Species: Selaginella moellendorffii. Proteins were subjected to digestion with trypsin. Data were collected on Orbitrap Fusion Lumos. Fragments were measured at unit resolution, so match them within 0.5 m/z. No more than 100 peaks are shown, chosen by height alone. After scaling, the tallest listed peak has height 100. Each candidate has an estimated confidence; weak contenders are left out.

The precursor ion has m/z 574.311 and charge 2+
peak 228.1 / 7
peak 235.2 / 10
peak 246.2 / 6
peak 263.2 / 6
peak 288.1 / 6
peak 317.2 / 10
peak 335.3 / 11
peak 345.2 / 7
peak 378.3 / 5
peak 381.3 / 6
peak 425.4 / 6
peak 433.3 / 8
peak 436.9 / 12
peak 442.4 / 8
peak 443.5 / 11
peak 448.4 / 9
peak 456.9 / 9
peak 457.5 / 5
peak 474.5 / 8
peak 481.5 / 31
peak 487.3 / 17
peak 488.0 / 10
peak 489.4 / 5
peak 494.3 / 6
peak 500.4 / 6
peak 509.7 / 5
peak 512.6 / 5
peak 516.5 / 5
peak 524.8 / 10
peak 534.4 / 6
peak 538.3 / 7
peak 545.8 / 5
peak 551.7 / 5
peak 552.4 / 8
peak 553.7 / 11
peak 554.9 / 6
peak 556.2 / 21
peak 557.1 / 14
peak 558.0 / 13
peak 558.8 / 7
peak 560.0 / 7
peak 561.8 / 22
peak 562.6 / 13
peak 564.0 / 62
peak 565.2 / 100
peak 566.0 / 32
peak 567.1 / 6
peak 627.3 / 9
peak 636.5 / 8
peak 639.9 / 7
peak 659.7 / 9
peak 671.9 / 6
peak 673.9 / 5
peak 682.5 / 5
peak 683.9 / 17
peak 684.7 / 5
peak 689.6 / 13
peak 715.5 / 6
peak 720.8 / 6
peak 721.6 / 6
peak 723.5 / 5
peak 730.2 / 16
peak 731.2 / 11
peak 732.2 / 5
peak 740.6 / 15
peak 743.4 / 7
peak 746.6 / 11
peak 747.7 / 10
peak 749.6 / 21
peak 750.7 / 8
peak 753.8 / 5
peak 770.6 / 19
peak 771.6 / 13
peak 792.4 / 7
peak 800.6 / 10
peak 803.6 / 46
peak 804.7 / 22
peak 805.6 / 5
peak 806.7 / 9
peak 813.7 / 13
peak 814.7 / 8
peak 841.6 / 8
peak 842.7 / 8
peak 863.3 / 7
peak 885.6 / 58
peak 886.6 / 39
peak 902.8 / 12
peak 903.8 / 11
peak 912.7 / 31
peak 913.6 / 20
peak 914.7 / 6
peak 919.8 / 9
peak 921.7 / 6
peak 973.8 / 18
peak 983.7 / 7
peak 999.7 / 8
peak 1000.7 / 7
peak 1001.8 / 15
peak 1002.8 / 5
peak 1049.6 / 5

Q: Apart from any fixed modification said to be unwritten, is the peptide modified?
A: No modification to report.

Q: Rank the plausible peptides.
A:
- SSAVNQLLGMK (near certain, 99%)

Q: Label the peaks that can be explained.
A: 335.3: y3 +GMK | 448.4: y4 +L | 689.6: y6 +QL | 803.6: y7 +N | 902.8: y8 +V | 973.8: y9 +A | 246.2: b3 +SSA | 813.7: b8 | 1001.8: b10 +GM | 442.4: b5-17 | 682.5: b7-18 | 983.7: b10-18 | 842.7: a9 | 565.2: precursor-18^2 | 804.7: y7+i | 814.7: b8+i | 1002.8: b10+i

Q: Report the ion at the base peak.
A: m/z 565.2 is identified as precursor-18^2, representing the whole peptide after loss of water.